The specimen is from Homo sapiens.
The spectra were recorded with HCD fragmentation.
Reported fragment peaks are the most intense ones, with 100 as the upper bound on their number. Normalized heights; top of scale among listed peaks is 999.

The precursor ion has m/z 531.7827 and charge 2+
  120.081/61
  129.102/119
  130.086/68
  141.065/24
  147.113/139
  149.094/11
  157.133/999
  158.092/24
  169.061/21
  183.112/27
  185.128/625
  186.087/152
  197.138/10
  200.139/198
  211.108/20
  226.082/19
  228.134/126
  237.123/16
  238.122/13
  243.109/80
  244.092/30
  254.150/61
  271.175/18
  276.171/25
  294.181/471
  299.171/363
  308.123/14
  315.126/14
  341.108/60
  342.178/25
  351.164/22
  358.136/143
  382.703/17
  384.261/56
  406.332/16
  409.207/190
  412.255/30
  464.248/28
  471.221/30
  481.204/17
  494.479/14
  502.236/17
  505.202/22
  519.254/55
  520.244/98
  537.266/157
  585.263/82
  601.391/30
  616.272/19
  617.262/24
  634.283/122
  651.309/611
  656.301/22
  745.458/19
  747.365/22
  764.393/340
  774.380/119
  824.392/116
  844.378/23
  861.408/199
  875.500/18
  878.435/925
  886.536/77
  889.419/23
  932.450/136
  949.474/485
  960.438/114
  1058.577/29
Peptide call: LANLNQDFK
How sure: 99%
Modified residues: none
Chemical formula: C47H75N13O15
Precursor mass error: +0.3 ppm
Source protein: Beta,beta-carotene 15,15'-dioxygenase (BCO1, Q9HAY6)
Organism: Homo sapiens
Precursor neutral mass: 1061.551 Da
Residues the ladder does not order: none
Identified fragments: 147.113 [y1] | 294.181 [y2] | 409.207 [y3] | 537.266 [y4] | 651.309 [y5] | 764.393 [y6] | 382.703 [y6++] | 878.435 [y7] | 949.474 [y8] | 185.128 [b2] | 299.171 [b3] | 412.255 [b4] | 129.102 [y1-H2O] | 130.086 [y1-NH3] | 276.171 [y2-H2O] | 519.254 [y4-H2O] | 520.244 [y4-NH3] | 634.283 [y5-NH3] | 747.365 [y6-NH3] | 861.408 [y7-NH3] | 932.450 [y8-NH3] | 157.133 [a2] | 271.175 [a3] | 384.261 [a4] | 158.092 [int AN-CO] | 186.087 [int AN] | 200.139 [int NL-CO] | 228.134 [int NL] | 243.109 [int NQ] | 244.092 [int QD] | 342.178 [int NLN] | 358.136 [int NQD] | 471.221 [int LNQD] | 505.202 [int NQDF] | 120.081 [imm F]